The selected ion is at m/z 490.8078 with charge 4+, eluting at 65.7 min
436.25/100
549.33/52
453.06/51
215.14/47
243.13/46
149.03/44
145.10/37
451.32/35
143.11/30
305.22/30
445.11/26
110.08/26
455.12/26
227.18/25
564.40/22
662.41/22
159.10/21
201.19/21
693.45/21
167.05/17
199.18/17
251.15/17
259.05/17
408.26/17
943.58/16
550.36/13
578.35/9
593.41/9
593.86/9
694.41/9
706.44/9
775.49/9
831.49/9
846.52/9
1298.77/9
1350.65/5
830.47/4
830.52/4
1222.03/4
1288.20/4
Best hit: [iTRAQ8plex]-MLLLEILHEIK[iTRAQ8plex] [0.99]
Calculated mass: 1959.2052 Da
Backbone bonds with an ion: 9 of 10
Protein match: ERO1-like protein alpha (ERO1A, Q96HE7)
Taxon: Homo sapiens
Stretches of unproven order: E5-I6
What each peak is: y1 at 451.32, y2 at 564.40, y3 at 693.45, y4 at 830.52, y5 at 943.58, y8 at 1298.77, y9²⁺ at 706.44, b1 at 436.25, b2 at 549.33, b3 at 662.41, b4 at 775.49, a1 at 408.26

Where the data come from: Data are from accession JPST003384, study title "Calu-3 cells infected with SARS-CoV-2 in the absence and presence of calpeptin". The origin of the sample is Homo sapiens. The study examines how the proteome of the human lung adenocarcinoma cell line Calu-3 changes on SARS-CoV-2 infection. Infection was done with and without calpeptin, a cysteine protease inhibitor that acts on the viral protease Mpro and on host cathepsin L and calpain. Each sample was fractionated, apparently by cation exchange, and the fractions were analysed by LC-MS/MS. Sample conditions: strain: Calu-3; material: cells. Proteolytic enzyme: trypsin. The experiment used TripleTOF 5600 as its mass spectrometer.